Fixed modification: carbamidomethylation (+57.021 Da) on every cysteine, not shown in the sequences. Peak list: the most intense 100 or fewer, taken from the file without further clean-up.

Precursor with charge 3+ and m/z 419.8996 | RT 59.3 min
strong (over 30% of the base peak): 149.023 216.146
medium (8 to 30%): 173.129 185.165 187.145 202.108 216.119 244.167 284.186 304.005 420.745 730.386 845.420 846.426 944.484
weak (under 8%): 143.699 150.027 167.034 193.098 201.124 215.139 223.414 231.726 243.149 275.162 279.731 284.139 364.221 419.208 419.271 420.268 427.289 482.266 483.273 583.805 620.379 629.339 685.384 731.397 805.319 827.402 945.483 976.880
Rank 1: VTLVDTFTHPK
Assignment confidence: confident, 99%
Modifications: none
Intensity explained: 21%
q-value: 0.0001
Protein's organism: Danio rerio
Observed mass: 1256.677 Da
Order taken from the database: V1-T2, T8-H9, P10-K11
Matched peaks:
* 845.42 = y7
* 173.13 = a2
* 944.48 = y8
* 846.43 = y7 isotope
* 244.17 = y2
* 730.39 = y6
* 482.27 = y4
* 827.40 = y7-H2O
* 945.48 = y8 isotope
* 629.34 = b6
* 201.12 = b2
* 483.27 = y4 isotope

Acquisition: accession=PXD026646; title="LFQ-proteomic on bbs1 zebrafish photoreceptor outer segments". The biological source of the sample is Danio rerio. Conditions of this sample: material: photoreceptor outer segments (retina); genotype: bbs1 knockout; time: adult, 5 months; extract: sucrose gradient enriched outer segments. Digestion of the proteins employed trypsin. Instrument: Q Exactive HF (fragmentation by HCD).